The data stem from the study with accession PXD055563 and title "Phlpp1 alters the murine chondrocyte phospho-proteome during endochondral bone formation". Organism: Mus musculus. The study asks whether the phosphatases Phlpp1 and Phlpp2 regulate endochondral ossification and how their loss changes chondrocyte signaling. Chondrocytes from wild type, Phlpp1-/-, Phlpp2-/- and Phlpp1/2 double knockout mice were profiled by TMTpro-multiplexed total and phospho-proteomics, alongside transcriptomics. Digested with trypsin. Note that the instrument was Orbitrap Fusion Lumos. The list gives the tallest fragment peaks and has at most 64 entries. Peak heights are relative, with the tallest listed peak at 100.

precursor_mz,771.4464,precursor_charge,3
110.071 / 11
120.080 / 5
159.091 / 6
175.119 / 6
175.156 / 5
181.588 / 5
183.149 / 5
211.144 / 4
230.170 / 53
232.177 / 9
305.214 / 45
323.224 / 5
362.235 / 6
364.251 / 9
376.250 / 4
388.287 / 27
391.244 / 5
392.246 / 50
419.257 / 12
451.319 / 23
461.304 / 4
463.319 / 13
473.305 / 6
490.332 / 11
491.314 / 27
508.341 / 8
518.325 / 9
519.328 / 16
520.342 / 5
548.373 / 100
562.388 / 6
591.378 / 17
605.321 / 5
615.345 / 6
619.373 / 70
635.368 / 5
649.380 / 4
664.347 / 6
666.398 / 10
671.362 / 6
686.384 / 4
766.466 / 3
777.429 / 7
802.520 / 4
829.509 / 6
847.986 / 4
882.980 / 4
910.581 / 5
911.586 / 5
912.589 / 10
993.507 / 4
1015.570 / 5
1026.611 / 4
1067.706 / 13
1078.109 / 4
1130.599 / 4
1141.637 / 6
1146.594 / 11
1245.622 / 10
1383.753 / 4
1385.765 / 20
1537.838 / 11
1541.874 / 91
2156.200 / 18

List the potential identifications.
- (+304.21)-SVQPLADDDSK(+304.21)PK(+304.21) (prob. 0.99)

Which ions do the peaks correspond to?
int(PL-CO) = 183.149 | int(PL) = 211.144 | intact tag = 305.214 | a1 = 364.251 | b1 = 392.246 | y1 = 451.319 | a2 = 463.319 | b2-H2O = 473.305 | b2 = 491.314 | int(SK(+304.21)) = 520.342 | y2 = 548.373 | a3 = 591.378 | b3 = 619.373 | int(DSK(+304.21)) = 635.368 | y6^2 = 649.380 | b5 = 829.509 | b11^2 = 882.980 | b7 = 1015.570 | y4 = 1067.706 | b8 = 1130.599 | b9 = 1245.622

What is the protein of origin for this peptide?
Dual specificity calcium/calmodulin-dependent 3',5'-cyclic nucleotide phosphodiesterase 1B (Pde1b, Q01065), residues 442 to 454.

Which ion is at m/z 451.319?
m/z: 451.319 | Ion: y1 | Description: the last residue (K), charge 1+

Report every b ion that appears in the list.
b1, b2, b3, b5, b7, b8, b9 and b11.

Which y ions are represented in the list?
y1, y2, y4 and y6.